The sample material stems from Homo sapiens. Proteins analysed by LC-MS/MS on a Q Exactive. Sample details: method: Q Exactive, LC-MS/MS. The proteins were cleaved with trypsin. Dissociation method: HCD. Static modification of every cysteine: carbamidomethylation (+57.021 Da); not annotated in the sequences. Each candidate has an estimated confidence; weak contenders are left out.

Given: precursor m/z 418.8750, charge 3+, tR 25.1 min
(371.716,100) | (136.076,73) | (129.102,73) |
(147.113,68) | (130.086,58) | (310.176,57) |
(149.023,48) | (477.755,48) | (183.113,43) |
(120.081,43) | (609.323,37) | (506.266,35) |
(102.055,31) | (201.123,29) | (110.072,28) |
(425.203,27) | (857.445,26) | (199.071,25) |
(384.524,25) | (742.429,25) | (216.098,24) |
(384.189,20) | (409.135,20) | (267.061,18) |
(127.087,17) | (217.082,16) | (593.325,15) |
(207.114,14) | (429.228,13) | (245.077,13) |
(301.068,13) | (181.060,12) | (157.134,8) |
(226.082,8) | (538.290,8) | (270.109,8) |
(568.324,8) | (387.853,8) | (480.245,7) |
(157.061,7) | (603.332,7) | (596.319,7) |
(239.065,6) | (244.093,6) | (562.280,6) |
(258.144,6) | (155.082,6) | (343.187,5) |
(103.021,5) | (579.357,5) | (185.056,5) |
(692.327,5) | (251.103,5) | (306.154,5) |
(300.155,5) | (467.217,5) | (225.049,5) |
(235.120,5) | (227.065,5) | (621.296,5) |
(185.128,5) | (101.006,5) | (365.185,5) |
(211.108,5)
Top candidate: NEGPDYRLYK
Estimated probability: 0.99
Not ruled out: none
Mods: none
Share of listed intensity explained: 54%
Backbone bonds with an ion: 7 of 9
Organism: Homo sapiens
Order not fixed by the main ion series: N1-E2, R7-L8
What each peak is: 147.113 [y1], 310.176 [y2], 579.357 [y4], 742.429 [y5], 371.716 [y5^2], 857.445 [y6], 429.228 [y6^2], 477.755 [y7^2], 506.266 [y8^2], 244.093 [b2], 129.102 [y1-H2O], 130.086 [y1-NH3], 226.082 [b2-H2O], 227.065 [b2-NH3], 216.098 [a2], 127.087 [internal GP-CO], 155.082 [internal GP], 270.109 [internal GPD], 596.319 [internal YRLY], 102.055 [immonium E], 136.076 [immonium Y]